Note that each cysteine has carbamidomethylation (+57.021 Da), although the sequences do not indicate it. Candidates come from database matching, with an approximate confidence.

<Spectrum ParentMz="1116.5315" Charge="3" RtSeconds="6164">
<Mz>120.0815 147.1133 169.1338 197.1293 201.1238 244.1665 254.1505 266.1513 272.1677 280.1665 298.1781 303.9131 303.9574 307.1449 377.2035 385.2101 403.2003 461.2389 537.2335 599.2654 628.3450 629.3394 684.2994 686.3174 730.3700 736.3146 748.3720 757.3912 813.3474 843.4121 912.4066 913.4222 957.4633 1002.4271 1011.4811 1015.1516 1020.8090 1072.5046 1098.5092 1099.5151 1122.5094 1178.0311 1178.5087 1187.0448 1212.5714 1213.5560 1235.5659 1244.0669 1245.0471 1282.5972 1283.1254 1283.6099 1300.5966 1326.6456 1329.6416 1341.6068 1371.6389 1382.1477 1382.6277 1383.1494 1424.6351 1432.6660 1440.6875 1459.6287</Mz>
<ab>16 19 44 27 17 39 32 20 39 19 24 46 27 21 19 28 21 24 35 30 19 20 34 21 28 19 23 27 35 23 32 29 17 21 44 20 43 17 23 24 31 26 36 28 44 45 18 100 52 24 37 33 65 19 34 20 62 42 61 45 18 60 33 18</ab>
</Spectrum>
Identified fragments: y20^2+ (1244.07) | y21^2+ (1300.60) | y23^2+ (1432.67) | y22^2+ (1382.15) | y18^2+ (1122.51) | b4 (385.21) | b7-H2O (730.37) | y19-NH3^2+ (1178.03) | internal PVTY (461.24) | internal PVT (298.18) | y13^2+ (843.41) | y7 (1002.43) | y2 (307.14) | internal PVT-H2O (280.17) | y5 (736.31) | y1 (147.11) | y20-NH3^2+ (1235.57) | y11 (1459.63) | b2 (201.12)
Best hit: LSSPVTYIDQTDDNIIIETLNHEHYECK
Estimated confidence: fairly confident
Chemical formula: C145H223N37O52S
Monoisotopic mass: 3346.5664 Da
Precursor error: +1.9 ppm
Bond coverage: 13 of 27
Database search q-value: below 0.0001
From protein: Amine oxidase [flavin-containing] A (Maoa, Q64133)
Location: 240-267
Taxon: Mus musculus
Precursor neutral mass: 3346.573 Da
Order taken from the database: L1-S2, S3-P4, D9-Q10, T11-I15, E18-N21, H22-E23, H24-E26

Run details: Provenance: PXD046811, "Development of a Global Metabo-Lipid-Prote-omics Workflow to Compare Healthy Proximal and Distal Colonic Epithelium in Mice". Origin (species): Mus musculus. Sample conditions: genotype: wild type; health: healthy. Enzymatic digestion was performed using trypsin. Fragmentation: HCD; instrument: Q Exactive HF-X.